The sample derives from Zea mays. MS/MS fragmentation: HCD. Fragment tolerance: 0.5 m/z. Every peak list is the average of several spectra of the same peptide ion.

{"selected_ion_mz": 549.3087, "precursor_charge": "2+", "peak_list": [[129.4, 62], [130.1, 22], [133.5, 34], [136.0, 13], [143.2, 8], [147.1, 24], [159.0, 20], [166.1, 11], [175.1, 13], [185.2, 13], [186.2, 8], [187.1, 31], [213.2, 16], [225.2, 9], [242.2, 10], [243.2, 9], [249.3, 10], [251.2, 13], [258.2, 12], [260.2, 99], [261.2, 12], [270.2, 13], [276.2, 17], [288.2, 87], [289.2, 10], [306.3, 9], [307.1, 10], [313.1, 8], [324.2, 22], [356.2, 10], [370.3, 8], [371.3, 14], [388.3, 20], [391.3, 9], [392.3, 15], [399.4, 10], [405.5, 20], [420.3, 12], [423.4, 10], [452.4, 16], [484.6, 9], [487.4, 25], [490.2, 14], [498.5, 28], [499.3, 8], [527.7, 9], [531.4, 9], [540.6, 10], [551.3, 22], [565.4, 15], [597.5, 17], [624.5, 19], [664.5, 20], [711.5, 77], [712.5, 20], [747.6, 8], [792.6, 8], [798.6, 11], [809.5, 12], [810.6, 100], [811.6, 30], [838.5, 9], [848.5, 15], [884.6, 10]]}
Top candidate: TWVSHVQLK 99%
Mods: none
Theoretical neutral mass: 1096.6029 Da
Backbone bonds with an ion: 7 of 8
Residues whose order the peaks leave open: T1-W2
Peak identities: 130.1 y1-17, 147.1 y1, 159.0 imm(W), 242.2 y2-18, 260.2 a2, 270.2 b2-18, 288.2 b2, 370.3 y3-18 or b3-17, 371.3 y3-17, 388.3 y3, 487.4 y4, 540.6 precursor-18^2, 624.5 y5, 711.5 y6, 712.5 y6 isotope, 810.6 y7, 811.6 y7 isotope, 838.5 b7